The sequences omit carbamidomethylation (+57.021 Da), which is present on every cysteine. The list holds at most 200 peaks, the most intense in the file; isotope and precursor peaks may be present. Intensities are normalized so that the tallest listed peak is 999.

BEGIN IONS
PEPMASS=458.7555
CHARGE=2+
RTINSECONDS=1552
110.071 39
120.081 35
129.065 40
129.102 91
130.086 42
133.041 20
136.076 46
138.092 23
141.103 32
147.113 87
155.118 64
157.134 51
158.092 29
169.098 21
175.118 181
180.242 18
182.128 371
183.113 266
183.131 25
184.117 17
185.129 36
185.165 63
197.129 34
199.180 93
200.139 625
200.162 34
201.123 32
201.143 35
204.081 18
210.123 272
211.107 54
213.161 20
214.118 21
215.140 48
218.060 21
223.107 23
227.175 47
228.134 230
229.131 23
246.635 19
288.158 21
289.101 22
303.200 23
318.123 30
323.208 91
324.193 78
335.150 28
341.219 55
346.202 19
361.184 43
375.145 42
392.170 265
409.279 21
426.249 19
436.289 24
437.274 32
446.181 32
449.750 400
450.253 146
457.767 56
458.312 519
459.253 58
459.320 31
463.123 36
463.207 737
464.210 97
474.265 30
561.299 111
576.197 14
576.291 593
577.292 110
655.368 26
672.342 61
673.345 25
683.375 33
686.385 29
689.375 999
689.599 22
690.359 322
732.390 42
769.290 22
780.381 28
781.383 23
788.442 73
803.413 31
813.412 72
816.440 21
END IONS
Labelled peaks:
- 175.118: y1 +R
- 335.150: y2 +C
- 392.170: y3 +G
- 463.207: y4 +A
- 576.291: y5 +L
- 689.375: y6 +L
- 788.442: y7 +V
- 228.134: b2 +QV
- 341.219: b3 +L
- 158.092: y1-NH3
- 318.123: y2-NH3
- 375.145: y3-NH3
- 446.181: y4-NH3
- 672.342: y6-NH3
- 210.123: b2-H2O
- 211.107: b2-NH3
- 323.208: b3-H2O
- 324.193: b3-NH3
- 436.289: b4-H2O
- 437.274: b4-NH3
- 200.139: a2
- 449.750: p-H2O++
- 129.065: internal AG
- 157.134: internal LA-CO
- 185.129: internal LA
- 185.165: internal VL-CO
- 199.180: internal LL-CO
- 213.161: internal VL
- 218.060: internal GC
- 227.175: internal LL
- 133.041: imm(C(cam))
- 201.143: a2 13C
- 450.253: p-H2O++ 13C
- 464.210: y4 13C
- 577.292: y5 13C
- 673.345: y6-NH3 13C
Ranking:
#1 QVLLAGCR (0.99)
Modified residues: only the fixed ones; Chemical formula: C38H69N13O11S; Monoisotopic mass: 915.4960 Da; Error: +0.5 ppm; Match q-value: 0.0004; Measured neutral mass: 915.496 Da; Order taken from the database: none

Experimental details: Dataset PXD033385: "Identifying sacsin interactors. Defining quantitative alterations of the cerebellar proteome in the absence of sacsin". The study's record names Homo sapiens and Mus musculus. Recorded for this sample: strain: C57BL/6; material: cerebellum; genotype: Sacs knockout; extract: whole tissue lysate (8 M urea); method: Orbitrap Exploris 480. Digested with trypsin. Fragmentation | HCD.